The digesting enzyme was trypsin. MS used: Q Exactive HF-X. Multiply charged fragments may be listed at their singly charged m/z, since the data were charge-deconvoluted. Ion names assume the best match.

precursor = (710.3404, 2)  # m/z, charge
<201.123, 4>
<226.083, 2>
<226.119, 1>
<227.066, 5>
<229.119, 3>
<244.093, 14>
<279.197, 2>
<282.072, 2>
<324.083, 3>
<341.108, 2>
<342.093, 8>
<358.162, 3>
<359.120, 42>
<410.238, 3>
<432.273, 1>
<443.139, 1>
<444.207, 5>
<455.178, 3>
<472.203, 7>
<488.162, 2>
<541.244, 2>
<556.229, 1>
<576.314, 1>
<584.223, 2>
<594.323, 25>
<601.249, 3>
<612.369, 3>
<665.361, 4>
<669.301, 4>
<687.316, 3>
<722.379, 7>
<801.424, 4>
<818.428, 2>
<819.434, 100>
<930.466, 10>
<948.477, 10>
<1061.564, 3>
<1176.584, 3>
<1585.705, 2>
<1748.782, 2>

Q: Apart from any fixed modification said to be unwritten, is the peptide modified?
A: Yes; a SILAC label on K14.

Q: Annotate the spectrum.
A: 279.197: y3 +GAK(+4), 410.238: y4 +M, 594.323: y6 +PS, 665.361: y7 +A, 722.379: y8 +G, 819.434: y9 +P, 948.477: y10 +E, 1061.564: y11 +L, 1176.584: y12 +D, 244.093: b2 +DQ, 359.120: b3 +D, 472.203: b4 +L, 601.249: b5 +E, 576.314: y6-H2O, 801.424: y9-H2O, 930.466: y10-H2O, 226.083: b2-H2O, 227.066: b2-NH3, 341.108: b3-H2O, 342.093: b3-NH3, 455.178: b4-NH3, 584.223: b5-NH3, 444.207: a4, 201.123: int. DL-CO, 226.119: int. PGA, 229.119: int. DL, 358.162: int. DLE, 541.244: int. PGAPSM

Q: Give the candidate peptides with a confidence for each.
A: DQDLEPGAPSMGAK(+4)
ID confidence: firm, 99%
Close rivals: nothing close

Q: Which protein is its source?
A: Bifunctional glutamate/proline--tRNA ligase (EPRS1, P07814), residues 1464 to 1477.